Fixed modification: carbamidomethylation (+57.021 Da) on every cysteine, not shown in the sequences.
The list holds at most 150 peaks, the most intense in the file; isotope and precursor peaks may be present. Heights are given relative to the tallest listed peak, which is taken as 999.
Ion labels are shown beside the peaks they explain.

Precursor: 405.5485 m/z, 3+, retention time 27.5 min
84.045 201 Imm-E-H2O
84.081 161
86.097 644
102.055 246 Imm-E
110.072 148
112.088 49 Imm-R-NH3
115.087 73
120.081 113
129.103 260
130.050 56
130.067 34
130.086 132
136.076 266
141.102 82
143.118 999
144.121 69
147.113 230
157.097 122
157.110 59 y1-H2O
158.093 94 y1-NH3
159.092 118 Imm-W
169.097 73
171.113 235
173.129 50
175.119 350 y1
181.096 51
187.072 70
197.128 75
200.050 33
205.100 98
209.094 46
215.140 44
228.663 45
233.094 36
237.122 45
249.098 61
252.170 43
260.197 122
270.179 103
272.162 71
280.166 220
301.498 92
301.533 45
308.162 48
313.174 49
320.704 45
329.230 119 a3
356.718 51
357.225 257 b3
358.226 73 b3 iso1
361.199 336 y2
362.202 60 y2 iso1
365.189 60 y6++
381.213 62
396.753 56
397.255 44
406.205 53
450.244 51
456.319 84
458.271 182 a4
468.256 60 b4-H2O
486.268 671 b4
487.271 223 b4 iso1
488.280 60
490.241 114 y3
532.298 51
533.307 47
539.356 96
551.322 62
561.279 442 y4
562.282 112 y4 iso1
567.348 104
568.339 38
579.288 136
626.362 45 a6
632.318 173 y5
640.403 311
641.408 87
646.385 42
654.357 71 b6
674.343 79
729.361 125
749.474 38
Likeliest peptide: RTVEPAAEWR (near certain)
Modifications: none
Theoretical neutral mass: 1213.6204 Da
Precursor mass error: +2.7 ppm
Cleavages seen: 7 of 9
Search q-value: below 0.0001
Precursor neutral mass: 1213.624 Da

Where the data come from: Organism: Streptomyces peucetius subsp. caesius. The sample was digested using trypsin. Instrument and fragmentation method: Q Exactive HF, HCD.